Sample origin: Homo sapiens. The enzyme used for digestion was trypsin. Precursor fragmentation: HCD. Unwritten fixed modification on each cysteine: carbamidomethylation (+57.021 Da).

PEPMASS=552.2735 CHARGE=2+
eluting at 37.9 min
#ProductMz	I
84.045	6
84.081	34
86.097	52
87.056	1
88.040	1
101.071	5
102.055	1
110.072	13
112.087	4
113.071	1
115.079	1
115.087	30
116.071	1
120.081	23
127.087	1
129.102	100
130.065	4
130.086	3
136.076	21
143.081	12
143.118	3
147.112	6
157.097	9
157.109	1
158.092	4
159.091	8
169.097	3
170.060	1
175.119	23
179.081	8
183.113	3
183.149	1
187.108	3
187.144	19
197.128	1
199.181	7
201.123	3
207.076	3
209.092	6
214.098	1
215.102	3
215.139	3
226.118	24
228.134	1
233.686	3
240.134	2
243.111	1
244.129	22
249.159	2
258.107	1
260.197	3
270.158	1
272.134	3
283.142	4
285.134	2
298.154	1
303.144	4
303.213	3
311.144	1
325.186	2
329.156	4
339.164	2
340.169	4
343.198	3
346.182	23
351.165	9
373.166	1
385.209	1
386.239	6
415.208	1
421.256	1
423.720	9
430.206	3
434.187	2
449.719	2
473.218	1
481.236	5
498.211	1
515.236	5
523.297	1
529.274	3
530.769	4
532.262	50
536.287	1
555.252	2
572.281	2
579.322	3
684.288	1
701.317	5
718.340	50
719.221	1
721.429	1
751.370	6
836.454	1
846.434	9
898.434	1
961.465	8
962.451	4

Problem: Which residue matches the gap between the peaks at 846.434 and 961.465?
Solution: The gap comes to 115.031. The residue that fits is aspartate (D), residue mass 115.027.

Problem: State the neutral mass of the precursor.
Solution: 1102.532 Da. Working: subtract the proton mass 1.00728 from the m/z, then multiply by 2.

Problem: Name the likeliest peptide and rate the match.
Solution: (carb)-VDKWWGNR, confident

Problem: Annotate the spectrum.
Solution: 532.262 is y4 | 718.340 is y5 | 84.081 is Imm-K-NH3 | 115.087 is a1 | 175.119 is y1 | 346.182 is y3 | 143.081 is b1 | 846.434 is y6 | 423.720 is y6²⁺ | 159.091 is Imm-W | 961.465 is y7 | 481.236 is y7²⁺ | 701.317 is y5-NH3 | 515.236 is y4-NH3 | 158.092 is y1-NH3 | 112.087 is Imm-R-NH3 | 329.156 is y3-NH3 | 272.134 is y2-NH3 | 430.206 is int DKW | 572.281 is b4 | 555.252 is b4-NH3 | 258.107 is b2 | 87.056 is Imm-N | 88.040 is Imm-D | 157.109 is y1-H2O | 415.208 is y6-NH3²⁺

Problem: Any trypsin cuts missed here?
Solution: Total missed: 1 (after K3).

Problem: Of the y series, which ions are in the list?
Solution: y1, y3, y4, y5, y6 and y7.

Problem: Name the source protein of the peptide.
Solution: Large ribosomal subunit protein uL6 (RPL9, P32969), residues 57 to 64.

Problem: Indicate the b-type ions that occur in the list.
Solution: b1, b2 and b4.